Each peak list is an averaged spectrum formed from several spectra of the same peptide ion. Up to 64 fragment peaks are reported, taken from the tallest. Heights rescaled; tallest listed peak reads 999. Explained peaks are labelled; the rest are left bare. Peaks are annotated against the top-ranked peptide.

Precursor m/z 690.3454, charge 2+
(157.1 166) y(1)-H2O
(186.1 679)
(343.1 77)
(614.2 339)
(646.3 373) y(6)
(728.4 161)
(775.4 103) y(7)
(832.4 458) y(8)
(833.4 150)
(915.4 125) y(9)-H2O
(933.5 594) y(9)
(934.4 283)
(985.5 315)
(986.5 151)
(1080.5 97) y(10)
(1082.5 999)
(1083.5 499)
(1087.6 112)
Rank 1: DLAM[Oxidation]TGEVTLTGR
Probability correct: 99%
Modifications: oxidation on M4
Chemical formula: C56H98N16O22S
Monoisotopic mass: 1378.6762 Da
Matched intensity: 34%
Bond coverage: 5 of 12
Residues whose order the peaks leave open: D1-A3, V8-R13

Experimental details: Species sampled: Zea mays. Fragmented by HCD. Fragment masses are of low resolution, good to about 0.5 m/z.